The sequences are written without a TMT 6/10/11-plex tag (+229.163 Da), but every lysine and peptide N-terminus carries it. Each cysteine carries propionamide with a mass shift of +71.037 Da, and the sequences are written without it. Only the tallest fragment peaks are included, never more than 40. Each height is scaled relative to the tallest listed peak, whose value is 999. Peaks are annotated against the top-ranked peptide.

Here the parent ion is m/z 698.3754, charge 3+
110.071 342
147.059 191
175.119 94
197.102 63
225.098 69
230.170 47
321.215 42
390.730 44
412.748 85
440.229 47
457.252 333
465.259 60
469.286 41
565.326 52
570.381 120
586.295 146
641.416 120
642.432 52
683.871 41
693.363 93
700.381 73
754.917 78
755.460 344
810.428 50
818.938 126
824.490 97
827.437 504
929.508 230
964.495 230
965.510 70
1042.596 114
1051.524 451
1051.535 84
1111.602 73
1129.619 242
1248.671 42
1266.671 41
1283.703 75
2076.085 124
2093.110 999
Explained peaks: 110.071: immonium H, 175.119: y1, 197.102: internal SH-CO, 225.098: internal SH, 230.170: intact tag, 440.229: y4-NH3, 457.252: y4, 570.381: b3, 586.295: y5, 641.416: b4, 755.460: b5, 810.428: b12-NH3^2+, 818.938: b12^2+, 827.437: y7, 929.508: b6, 964.495: y8, 1042.596: b7, 1051.524: y9, 1129.619: b8, 1248.671: b9-H2O, 1266.671: b9, 2093.110: prec
Rank 1: INLANCISHQIEPANR 0.99
PTMs: only the fixed ones; Elemental formula: C86[13C]4H150N27[15N]O27S; Matched intensity: 78%; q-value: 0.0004

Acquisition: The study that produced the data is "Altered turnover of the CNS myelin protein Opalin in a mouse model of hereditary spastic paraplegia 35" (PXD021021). Species: Mus musculus. The sample: material: brain myelin; mixed conditions: wild type and FA2H knockout at 6, 13 and 17 months. Peptides were produced with trypsin as the protease. Instrument | LTQ Orbitrap Velos. Processing: isotope clusters collapsed and converted to charge 1; other peaks left as measured.